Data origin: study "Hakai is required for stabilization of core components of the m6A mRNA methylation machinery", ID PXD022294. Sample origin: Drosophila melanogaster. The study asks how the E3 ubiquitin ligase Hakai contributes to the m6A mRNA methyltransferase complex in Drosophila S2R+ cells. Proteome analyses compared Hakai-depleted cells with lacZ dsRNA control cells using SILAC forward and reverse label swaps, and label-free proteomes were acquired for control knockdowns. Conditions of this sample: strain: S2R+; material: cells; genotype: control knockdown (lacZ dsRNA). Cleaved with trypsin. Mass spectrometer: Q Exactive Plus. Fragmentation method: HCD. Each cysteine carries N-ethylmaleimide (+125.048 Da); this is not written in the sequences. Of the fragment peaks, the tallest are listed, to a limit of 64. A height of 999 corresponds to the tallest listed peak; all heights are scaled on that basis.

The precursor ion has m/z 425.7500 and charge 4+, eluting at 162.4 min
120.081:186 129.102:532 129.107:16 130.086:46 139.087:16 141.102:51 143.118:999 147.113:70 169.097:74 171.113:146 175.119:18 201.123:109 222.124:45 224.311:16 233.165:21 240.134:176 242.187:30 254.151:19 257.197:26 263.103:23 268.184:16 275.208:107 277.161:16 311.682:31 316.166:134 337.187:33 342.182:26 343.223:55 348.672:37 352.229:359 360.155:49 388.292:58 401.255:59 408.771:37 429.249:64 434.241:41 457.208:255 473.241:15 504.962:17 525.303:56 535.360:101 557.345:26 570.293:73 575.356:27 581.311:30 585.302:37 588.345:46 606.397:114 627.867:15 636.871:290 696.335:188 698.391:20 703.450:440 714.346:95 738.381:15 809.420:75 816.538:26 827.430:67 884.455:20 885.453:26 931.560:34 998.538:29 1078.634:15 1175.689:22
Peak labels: 147.113 -> y1; 275.208 -> y2; 388.292 -> y3; 535.360 -> y4; 268.184 -> y4^2+; 606.397 -> y5; 703.450 -> y6; 352.229 -> y6^2+; 816.538 -> y7; 408.771 -> y7^2+; 931.560 -> y8; 1078.634 -> y9; 1175.689 -> y10; 588.345 -> y10^2+; 636.871 -> y11^2+; 171.113 -> b2; 525.303 -> b5; 311.682 -> b6^2+; 884.455 -> b8; 129.102 -> y1-18; 130.086 -> y1-17; 257.197 -> y2-18; 627.867 -> y11-18^2+; 254.151 -> b5-18^2+; 143.118 -> a2; 141.102 -> internal PA-28; 169.097 -> internal PA; 242.187 -> internal IK; 263.103 -> internal FD; 316.166 -> internal PAF; 342.182 -> internal PPF; 360.155 -> internal PFD; 429.249 -> internal LPAF; 457.208 -> internal PPFD; 473.241 -> internal PFDL; 557.345 -> internal PAFIK; 570.293 -> internal PPFDL; 120.081 -> imm(F)
Match: GIEKPPFDLPAFIKK [near certain, 99%]
PTMs: none; Elemental formula: C83H130N18O20; Explained intensity: 78%; Cleavages seen: 12 of 14; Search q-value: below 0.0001; Organism: Drosophila melanogaster; Observed mass: 1698.971 Da